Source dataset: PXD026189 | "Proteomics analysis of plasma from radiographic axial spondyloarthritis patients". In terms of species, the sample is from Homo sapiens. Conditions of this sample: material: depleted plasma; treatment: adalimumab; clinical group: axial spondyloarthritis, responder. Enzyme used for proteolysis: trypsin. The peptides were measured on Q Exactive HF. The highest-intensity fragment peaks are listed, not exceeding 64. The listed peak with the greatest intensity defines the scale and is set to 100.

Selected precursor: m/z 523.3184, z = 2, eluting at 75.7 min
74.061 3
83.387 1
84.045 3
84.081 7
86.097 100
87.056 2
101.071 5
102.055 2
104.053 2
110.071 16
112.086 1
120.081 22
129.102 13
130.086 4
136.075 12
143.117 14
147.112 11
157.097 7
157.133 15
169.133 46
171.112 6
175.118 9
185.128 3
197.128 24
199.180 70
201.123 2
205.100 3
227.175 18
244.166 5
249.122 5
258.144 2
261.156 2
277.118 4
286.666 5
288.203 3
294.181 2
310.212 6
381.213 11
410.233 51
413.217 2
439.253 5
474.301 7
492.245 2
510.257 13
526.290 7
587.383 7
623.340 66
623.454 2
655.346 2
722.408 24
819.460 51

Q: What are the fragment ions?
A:
147.112 → y1
294.181 → y2
381.213 → y3
510.257 → y4
623.340 → y5
722.408 → y6
819.460 → y7
410.233 → y7²⁺
227.175 → b2
129.102 → y1-H2O
130.086 → y1-NH3
492.245 → y4-H2O
199.180 → a2
169.133 → int. PV-CO
197.128 → int. PV
310.212 → int. LPV
439.253 → int. PVLE
526.290 → int. PVLES
84.045 → immonium E-H2O
84.081 → immonium K-NH3
86.097 → immonium L/I
102.055 → immonium E
120.081 → immonium F

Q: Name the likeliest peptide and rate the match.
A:
1. LLPVLESFK | 99%